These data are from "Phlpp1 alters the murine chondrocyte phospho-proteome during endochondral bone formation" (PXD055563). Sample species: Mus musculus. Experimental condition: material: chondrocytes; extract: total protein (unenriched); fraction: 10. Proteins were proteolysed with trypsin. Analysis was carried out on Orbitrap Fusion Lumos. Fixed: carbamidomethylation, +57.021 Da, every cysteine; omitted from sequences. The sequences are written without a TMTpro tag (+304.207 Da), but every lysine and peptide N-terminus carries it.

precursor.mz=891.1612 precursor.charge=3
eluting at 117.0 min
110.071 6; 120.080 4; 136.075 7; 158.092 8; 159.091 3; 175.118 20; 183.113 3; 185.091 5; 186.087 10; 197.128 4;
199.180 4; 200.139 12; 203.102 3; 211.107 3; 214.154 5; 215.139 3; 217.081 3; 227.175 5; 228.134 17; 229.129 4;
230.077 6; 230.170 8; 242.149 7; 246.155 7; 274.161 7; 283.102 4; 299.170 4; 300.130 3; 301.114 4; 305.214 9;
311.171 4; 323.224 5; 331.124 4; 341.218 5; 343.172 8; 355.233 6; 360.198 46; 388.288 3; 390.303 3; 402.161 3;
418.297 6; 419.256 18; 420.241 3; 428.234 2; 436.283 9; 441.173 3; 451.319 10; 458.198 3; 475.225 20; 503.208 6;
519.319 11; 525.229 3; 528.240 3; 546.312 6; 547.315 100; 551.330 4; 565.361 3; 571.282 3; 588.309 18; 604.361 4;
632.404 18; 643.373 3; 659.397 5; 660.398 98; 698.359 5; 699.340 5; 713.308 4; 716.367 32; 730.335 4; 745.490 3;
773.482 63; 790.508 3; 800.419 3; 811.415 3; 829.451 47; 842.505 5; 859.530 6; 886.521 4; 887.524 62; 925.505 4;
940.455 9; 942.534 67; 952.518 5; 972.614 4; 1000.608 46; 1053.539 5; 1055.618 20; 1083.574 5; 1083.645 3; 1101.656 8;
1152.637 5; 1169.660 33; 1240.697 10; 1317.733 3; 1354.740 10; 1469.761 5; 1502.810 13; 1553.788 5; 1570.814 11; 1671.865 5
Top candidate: NQILNLTTDNANILLQIDNAR
Estimated confidence: 99%
Modified residues: only the fixed ones; Mass error: -0.3 ppm; Taxon: Homo sapiens; Neutral mass: 2670.462 Da
Peak identities: y1 175.118 | y2 246.155 | y3 360.198 | y4 475.225 | y5 588.309 | y6 716.367 | y7 829.451 | y8 942.534 | y9 1055.618 | y10 1169.660 | y11 1240.697 | y12 1354.740 | y13 1469.761 | y14 1570.814 | y15 1671.865 | b1 419.256 | b2 547.315 | b3 660.398 | b4 773.482 | b5 887.524 | b6 1000.608 | b7 1101.656 | b9 1317.733 | b11 1502.810 | y1-NH3 158.092 | y2-NH3 229.129 | y3-NH3 343.172 | y4-NH3 458.198 | y5-NH3 571.282 | y6-H2O 698.359 | y6-NH3 699.340 | y8-NH3 925.505 | y10-NH3 1152.637 | y14-NH3 1553.788 | b3-NH3 643.373 | b7-H2O 1083.645 | a2 519.319 | a3 632.404 | a4 745.490 | a5 859.530 | a6 972.614 | int(TT-H2O) 185.091 | int(NA) 186.087 | int(LT-H2O) 197.128 | int(IL-CO) 199.180 | int(LN-CO) 200.139 | int(TT) 203.102 | int(QI-CO) 214.154 | int(LT) 215.139 | int(TD) 217.081 | int(IL) 227.175 | int(LN) 228.134 | int(DN) 230.077 | int(QI) 242.149 | int(ANI) 299.170 | int(NAN) 300.130 | int(DNA) 301.114 | int(TDN) 331.124 | int(ILN) 341.218 | int(QIL) 355.233 | int(TDNA) 402.161 | cleaved tag 305.214